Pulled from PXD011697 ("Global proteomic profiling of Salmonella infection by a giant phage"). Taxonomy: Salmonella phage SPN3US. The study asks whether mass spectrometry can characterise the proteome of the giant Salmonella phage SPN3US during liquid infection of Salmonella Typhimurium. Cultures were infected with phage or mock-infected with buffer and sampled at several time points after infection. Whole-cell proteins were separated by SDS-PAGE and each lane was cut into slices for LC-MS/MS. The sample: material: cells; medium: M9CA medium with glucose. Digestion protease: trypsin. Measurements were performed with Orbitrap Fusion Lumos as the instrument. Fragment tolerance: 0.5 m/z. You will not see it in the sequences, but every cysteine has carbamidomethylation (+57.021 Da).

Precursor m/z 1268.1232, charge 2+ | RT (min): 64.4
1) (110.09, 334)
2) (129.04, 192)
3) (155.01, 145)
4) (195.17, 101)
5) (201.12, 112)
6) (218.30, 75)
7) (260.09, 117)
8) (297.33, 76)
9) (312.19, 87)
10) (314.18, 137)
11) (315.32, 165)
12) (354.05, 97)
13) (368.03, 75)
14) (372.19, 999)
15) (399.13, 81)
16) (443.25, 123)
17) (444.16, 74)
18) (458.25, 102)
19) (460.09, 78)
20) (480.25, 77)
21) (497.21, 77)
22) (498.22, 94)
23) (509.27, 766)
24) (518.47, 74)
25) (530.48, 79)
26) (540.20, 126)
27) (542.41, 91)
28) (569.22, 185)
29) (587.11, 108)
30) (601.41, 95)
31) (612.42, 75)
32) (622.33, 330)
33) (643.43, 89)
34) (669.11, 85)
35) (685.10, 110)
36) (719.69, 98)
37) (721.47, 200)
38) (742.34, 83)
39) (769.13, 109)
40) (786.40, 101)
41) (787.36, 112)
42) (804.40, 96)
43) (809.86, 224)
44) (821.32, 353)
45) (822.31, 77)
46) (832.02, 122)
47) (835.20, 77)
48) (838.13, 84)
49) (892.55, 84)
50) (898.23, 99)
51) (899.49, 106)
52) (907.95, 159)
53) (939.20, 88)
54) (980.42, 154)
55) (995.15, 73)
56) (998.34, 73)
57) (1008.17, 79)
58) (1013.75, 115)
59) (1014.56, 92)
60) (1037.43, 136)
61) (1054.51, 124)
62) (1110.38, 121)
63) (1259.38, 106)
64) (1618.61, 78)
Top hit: QMAESGVTLHGDETVMQVLHGPAK (confidence 0.99)
PTMs: none
Elemental formula: C107H175N31O36S2
Mass error: +2.4 ppm
Matched intensity: 57%
Bond coverage: 13 of 23
Precursor neutral mass: 2534.232 Da
Order not shown by the fragments: Q1-M2, A3-E4, G6-T8, G11-V15, M16-Q17, A23-K24
Matched peaks: 110.09 Imm-H, 129.04 y1-H2O, 201.12 y2-NH3, 218.30 y2, 260.09 b2, 297.33 y3-H2O, 314.18 b3-NH3, 315.32 y3, 372.19 y4, 443.25 b4-NH3, 460.09 b4, 509.27 y5, 587.11 b6-NH3, 622.33 y6, 721.47 y7, 786.40 b8-H2O, 787.36 b8-NH3, 804.40 b8, 809.86 y15(2+), 899.49 b9-H2O, 907.95 b17(2+) or y17-H2O(2+), 980.42 y9, 995.15 y19(2+), 1037.43 b10-NH3, 1054.51 b10, 1259.38 p-H2O(2+)